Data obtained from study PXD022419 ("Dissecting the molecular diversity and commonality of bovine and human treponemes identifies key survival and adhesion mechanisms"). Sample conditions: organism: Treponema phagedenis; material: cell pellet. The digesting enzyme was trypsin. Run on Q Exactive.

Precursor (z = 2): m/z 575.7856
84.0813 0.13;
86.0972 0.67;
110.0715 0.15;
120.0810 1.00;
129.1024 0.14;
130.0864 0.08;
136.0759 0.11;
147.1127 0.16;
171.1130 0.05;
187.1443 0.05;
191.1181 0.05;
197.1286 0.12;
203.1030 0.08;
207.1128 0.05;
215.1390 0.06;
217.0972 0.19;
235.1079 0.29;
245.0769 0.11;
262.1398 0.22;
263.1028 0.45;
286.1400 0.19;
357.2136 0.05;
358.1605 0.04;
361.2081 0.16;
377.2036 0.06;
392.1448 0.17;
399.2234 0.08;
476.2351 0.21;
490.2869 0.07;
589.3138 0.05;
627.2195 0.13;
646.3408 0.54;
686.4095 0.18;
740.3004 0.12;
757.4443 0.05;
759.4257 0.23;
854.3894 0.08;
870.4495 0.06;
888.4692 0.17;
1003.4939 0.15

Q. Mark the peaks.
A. imm F 120.08, imm L/I 86.10, y6 646.34, b2 263.10, a2 235.11, y7 759.43, y2 262.14, y4 476.24, internal GLD 286.14, y8 888.47, b3 392.14, y3 361.21, y1 147.11, y9 1003.49, y1-H2O 129.10, imm K-NH3 84.08, internal DE 245.08, internal LGLD 399.22, y1-NH3 130.09, y8-H2O 870.45, internal LG 171.11, y5 589.31, internal DEL 358.16

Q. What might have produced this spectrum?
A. FDELGLDVDK (very high, 99%)
Looks chimeric with: MEHNDIIIAPVLTEK, 3+, precursor 574.98. Ions: y3 377.20, y4 490.29, b5 627.22, y6 686.41, b6 740.30, y7 757.44